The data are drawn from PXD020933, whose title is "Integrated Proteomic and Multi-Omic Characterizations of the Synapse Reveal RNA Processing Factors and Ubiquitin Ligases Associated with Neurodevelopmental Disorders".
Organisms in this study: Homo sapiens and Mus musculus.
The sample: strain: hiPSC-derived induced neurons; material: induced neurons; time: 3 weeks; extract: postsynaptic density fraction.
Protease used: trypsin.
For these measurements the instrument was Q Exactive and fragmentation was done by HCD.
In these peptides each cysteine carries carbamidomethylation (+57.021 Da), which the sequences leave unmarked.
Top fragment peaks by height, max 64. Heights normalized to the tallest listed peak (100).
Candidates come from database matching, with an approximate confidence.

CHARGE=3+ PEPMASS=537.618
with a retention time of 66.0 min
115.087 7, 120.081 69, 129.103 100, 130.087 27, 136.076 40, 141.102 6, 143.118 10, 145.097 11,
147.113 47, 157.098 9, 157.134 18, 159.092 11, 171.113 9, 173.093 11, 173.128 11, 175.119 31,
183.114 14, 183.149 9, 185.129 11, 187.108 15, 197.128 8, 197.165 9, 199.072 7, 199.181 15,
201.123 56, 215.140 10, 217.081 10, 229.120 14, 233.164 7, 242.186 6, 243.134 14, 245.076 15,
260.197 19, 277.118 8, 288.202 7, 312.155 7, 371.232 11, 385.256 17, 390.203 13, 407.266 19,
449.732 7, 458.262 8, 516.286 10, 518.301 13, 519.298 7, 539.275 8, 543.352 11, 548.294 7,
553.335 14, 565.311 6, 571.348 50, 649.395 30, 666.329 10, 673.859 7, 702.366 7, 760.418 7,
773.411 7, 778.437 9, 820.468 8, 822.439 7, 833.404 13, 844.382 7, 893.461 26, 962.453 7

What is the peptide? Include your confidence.
KIESLM[+15.9949]DEIEFLK - confident, 99%

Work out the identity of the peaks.
120.081 is imm F; 129.103 is y1-18; 130.087 is y1-17; 147.113 is y1; 242.186 is b2; 260.197 is y2; 371.232 is b3; 390.203 is IEF internal; 407.266 is y3; 458.262 is b4; 516.286 is p-64^3; 518.301 is y4-18; 543.352 is a5; 553.335 is b5-18; 571.348 is b5; 649.395 is y5; 760.418 is y6-18; 778.437 is y6; 833.404 is b7; 893.461 is y7; 962.453 is b8

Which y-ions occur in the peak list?
y1, y2, y3, y5, y6 and y7.

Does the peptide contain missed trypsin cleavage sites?
1 (after K1).

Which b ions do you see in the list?
b2, b3, b4, b5, b7 and b8.